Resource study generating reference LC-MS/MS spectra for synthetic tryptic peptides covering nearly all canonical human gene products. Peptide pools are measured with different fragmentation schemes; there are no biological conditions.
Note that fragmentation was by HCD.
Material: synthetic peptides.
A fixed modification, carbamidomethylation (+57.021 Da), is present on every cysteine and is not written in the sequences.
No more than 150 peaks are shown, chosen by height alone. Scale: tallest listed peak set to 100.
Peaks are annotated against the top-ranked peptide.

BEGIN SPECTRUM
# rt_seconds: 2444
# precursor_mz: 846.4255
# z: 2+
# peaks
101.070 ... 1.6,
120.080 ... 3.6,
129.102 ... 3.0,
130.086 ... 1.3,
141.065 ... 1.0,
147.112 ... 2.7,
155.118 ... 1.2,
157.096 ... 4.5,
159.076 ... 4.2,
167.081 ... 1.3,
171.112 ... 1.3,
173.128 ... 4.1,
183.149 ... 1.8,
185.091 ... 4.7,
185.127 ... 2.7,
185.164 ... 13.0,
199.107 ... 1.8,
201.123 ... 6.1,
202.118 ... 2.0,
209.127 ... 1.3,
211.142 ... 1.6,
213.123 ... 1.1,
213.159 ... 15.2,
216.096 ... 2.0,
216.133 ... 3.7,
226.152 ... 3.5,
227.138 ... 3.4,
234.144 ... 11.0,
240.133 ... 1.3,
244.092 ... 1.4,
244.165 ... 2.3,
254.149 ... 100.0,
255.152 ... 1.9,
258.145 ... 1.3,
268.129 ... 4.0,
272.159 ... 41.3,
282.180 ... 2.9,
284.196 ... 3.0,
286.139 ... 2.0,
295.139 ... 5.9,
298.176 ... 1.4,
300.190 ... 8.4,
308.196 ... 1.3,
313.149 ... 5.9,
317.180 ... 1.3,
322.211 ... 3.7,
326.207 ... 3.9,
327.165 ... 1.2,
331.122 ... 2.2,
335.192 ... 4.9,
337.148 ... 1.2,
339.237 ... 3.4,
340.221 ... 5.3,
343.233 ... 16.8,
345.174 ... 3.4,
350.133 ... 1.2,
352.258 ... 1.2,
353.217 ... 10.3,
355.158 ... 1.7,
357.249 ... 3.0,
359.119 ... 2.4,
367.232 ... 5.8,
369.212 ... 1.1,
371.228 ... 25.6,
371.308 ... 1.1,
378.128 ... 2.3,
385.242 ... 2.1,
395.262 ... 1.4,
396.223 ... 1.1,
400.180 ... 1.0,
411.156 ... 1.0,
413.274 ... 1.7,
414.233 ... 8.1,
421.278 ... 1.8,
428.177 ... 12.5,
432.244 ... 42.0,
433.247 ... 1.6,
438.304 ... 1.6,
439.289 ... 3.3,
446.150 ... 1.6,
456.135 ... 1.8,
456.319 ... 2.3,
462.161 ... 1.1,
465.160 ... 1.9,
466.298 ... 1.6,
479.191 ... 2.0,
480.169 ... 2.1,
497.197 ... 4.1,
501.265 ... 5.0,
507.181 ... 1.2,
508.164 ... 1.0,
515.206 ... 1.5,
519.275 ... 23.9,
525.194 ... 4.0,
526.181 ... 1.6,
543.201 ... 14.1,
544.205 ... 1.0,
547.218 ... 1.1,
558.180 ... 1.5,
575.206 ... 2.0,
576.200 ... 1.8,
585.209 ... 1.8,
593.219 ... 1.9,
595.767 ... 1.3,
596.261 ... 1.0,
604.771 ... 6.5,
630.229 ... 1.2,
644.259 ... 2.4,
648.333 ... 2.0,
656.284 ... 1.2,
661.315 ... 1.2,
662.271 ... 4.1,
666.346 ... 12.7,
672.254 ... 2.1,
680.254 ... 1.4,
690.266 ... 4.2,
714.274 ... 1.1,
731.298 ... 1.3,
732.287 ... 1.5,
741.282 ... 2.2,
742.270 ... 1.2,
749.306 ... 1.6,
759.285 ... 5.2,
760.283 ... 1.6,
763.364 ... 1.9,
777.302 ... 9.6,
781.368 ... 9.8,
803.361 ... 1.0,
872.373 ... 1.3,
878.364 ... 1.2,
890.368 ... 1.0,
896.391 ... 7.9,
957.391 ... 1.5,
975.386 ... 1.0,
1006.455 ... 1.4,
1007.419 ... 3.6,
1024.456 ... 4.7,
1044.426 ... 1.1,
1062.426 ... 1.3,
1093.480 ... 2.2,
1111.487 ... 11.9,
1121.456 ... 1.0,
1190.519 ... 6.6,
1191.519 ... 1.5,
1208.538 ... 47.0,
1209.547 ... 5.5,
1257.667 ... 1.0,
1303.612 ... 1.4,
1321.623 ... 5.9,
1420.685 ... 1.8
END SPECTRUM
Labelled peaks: 147.112 = y1+, 234.144 = y2+, 335.192 = y3+, 432.244 = y4+, 519.275 = y5+, 666.346 = y6+, 781.368 = y7+, 896.391 = y8+, 1024.456 = y9+, 1111.487 = y10+, 1208.538 = y11+, 604.771 = y11++, 1321.623 = y12+, 661.315 = y12++, 1420.685 = y13+, 159.076 = b2+, 272.159 = b3+, 371.228 = b4+, 129.102 = y1-H2O+, 130.086 = y1-NH3+, 216.133 = y2-H2O+, 317.180 = y3-H2O+, 414.233 = y4-H2O+, 501.265 = y5-H2O+, 648.333 = y6-H2O+, 763.364 = y7-H2O+, 1007.419 = y9-NH3+, 1093.480 = y10-H2O+, 1190.519 = y11-H2O+, 595.767 = y11-H2O++, 596.261 = y11-NH3++, 1303.612 = y12-H2O+, 141.065 = b2-H2O+, 254.149 = b3-H2O+, 353.217 = b4-H2O+, 466.298 = b5-H2O+, 244.165 = a3+, 343.233 = a4+, 157.096 = internal PS-CO, 167.081 = internal PS-H2O, 171.112 = internal PT-CO, 173.128 = internal SI-CO, 183.149 = internal LP-CO, 185.091 = internal PS, 185.164 = internal IV-CO, 199.107 = internal PT, 201.123 = internal SI, 211.142 = internal LP, 213.159 = internal IV, 216.096 = internal SQ, 244.092 = internal QD, 268.129 = internal SPT-H2O, 282.180 = internal SIV-H2O, 286.139 = internal SPT, 295.139 = internal PSQ-H2O, 298.176 = internal LPS, 300.190 = internal SIV, 313.149 = internal PSQ, 331.122 = internal SQD, 350.133 = internal DFS, 359.119 = internal QDD, 378.128 = internal DDF, 413.274 = internal SIVL, 428.177 = internal PSQD, 446.150 = internal SQDD, 465.160 = internal DDFS, 543.201 = internal PSQDD, 690.266 = internal PSQDDF, 101.070 = Q immonium, 120.080 = F immonium, 255.152 = b3-H2O+ M+1, 433.247 = y4+ M+1, 544.205 = internal PSQDD M+1, 1191.519 = y11-H2O+ M+1, 1209.547 = y11+ M+1
Possible identities:
* ASIVLPSQDDFSPTSK, 99%
Molecular formula: C74H118N18O27
Calculated monoisotopic mass: 1690.8414 Da
Mass error: -2.9 ppm
Measured neutral mass: 1690.836 Da
Order not fixed by the main ion series: A1-S2